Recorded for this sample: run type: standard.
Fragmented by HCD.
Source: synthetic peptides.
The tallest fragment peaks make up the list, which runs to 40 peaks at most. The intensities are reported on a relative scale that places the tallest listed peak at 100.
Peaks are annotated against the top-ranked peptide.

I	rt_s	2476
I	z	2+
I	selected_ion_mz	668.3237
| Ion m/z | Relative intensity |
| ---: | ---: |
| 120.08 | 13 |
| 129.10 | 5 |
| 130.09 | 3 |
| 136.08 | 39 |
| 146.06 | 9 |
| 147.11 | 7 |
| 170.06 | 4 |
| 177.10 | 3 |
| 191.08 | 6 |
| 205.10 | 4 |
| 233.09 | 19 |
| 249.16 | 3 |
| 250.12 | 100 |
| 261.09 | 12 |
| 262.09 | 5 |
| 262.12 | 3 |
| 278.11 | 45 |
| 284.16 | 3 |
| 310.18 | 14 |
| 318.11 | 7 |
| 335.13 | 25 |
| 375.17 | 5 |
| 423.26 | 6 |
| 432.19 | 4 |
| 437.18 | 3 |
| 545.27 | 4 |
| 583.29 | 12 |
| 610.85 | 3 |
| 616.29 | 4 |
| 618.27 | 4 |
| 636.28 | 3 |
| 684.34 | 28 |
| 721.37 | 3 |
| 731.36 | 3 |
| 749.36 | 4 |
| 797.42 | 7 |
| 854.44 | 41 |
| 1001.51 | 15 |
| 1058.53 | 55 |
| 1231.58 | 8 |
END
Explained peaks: y(1) = 147.11, y(2) = 310.18, y(3) = 423.26, y(4) = 583.29, y(5) = 684.34, y(6) = 797.42, y(7) = 854.44, y(8) = 1001.51, y(9) = 1058.53, b(2) = 278.11, b(3) = 335.13, y(1)-H2O = 129.10, y(1)-NH3 = 130.09, b(2)-NH3 = 261.09, b(3)-NH3 = 318.11, a(2) = 250.12, internal-GF-CO = 177.10, internal-GF = 205.10, internal-TC(cam) = 262.09, internal-GFG = 262.12, internal-ITC(cam) = 375.17, internal-GITC(cam) = 432.19, imm F = 120.08, imm Y = 136.08
Leading candidate: NYGFGITC(cam)IYK
Est. probability: 99%
Next best: -
Mods: carbamidomethylation on C8
Calculated monoisotopic mass: 1334.6329 Da
Precursor mass error: -0.0 ppm
Backbone bonds with an ion: 9 of 10
Order not fixed by the main ion series: N1-Y2